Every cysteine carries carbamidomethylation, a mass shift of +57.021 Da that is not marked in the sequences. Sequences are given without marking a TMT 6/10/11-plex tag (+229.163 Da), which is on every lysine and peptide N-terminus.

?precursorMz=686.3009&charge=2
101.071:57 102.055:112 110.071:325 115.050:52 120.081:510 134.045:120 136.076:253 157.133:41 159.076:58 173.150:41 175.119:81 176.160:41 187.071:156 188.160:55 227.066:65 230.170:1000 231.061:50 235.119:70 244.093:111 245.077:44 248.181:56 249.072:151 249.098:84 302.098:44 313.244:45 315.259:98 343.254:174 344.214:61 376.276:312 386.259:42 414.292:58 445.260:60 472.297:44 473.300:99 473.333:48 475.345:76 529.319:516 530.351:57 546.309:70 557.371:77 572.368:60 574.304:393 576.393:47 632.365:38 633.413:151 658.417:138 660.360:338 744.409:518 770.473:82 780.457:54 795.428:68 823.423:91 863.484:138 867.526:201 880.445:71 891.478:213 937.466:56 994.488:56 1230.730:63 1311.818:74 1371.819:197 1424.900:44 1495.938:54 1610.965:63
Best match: LADMYGGGEDD
Conf.: high, 99%
Could also be: none
PTMs: only the fixed ones
Formula: C54[13C]4H87N12[15N]O23S
Mass error: +0.7 ppm
Share of listed intensity explained: 39%
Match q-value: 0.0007
Residues whose order the peaks leave open: none
Annotation: 102.055 E immonium, 134.045 y1, 136.076 Y immonium, 230.170 tag ion, 231.061 y2-18, 244.093 GGE internal, 249.072 y2, 302.098 GED internal, 315.259 a1, 343.254 b1, 414.292 b2, 529.319 b3, 632.365 a4, 660.360 b4, 795.428 a5, 823.423 b5, 880.445 b6, 937.466 b7, 994.488 b8

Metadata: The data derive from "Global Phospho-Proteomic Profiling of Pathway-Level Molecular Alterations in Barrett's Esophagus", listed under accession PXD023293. Sample organism: Homo sapiens. Sample conditions: material: esophageal biopsy; multiplexed: Barrett's esophagus, paired adjacent normal and non-Barrett's control biopsies. The peptides come from proteins digested with trypsin. Acquisition instrument: Q Exactive HF-X. Fragment m/z values are singly charged equivalents where a charge could be assigned, and as recorded otherwise.